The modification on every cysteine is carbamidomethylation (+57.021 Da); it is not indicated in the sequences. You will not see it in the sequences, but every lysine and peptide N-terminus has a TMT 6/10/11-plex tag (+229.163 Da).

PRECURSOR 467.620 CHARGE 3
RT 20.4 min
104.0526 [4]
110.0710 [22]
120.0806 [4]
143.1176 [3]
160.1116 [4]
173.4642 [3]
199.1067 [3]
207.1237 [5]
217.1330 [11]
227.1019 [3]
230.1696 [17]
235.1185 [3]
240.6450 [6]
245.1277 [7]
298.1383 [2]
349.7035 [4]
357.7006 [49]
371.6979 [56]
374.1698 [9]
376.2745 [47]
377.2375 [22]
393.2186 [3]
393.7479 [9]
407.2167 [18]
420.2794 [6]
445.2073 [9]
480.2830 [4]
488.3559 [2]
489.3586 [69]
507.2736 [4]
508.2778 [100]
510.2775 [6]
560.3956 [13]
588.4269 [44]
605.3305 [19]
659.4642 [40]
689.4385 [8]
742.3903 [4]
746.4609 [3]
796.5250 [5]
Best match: FMPHAVLK, probability 99%
Calculated monoisotopic mass: 1399.8416 Da
Intensity explained: 74%
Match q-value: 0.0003
Observed mass: 1399.838 Da
Residues the ladder does not order: none
Peaks accounted for: Imm-M at 104.0526, Imm-H at 110.0710, Imm-F at 120.0806, internal PH-CO at 207.1237, cleaved tag at 230.1696, internal PH at 235.1185, b4^2 at 371.6979, y1 at 376.2745, b1 at 377.2375, b5^2 at 407.2167, a2 at 480.2830, y2 at 489.3586, b2 at 508.2778, y3 at 588.4269, b3 at 605.3305, y4 at 659.4642, b4 at 742.3903, y5 at 796.5250

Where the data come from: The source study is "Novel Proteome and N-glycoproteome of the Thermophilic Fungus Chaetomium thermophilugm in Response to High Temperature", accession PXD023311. The sample under study is from Thermochaetoides thermophila. Sample conditions: strain: CGMCC 3.17990; material: mycelium; medium: CCM medium; time: 3 days growth; temperature: 30, 50 and 55 °C mixed in one TMT set; fraction: 13. Digestion protease: trypsin. The peptide ions were fragmented by HCD; the mass spectrometer was Q Exactive Plus.